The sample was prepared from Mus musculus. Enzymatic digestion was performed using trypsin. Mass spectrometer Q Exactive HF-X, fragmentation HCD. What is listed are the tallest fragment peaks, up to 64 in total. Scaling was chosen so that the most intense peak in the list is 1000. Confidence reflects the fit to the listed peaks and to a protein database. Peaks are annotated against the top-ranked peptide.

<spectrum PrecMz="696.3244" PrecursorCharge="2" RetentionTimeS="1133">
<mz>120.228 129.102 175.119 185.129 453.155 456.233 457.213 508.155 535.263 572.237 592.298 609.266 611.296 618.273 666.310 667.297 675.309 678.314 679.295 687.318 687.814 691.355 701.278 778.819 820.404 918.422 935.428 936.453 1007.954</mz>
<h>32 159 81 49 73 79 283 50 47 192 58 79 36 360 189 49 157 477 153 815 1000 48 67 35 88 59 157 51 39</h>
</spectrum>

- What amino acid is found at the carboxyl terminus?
  R, arginine.

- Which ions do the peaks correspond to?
  175.119: y1, 535.263: y4, 691.355: y5, 820.404: y6, 935.428: y7, 618.273: y11++, 457.213: b5, 572.237: b6, 701.278: b7, 609.266: b11++, 918.422: y7-NH3, 687.318: precursor-H2O++, 687.814: precursor-NH3++

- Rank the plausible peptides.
  - RGGADDERSSWR (confidence 99%)

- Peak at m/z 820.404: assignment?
  That's y6 at m/z 820.404, in other words the last 6 residues (ERSSWR), charge 1+.

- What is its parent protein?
  Eukaryotic translation initiation factor 3 subunit A (Eif3a, P23116), residues 1050 to 1061.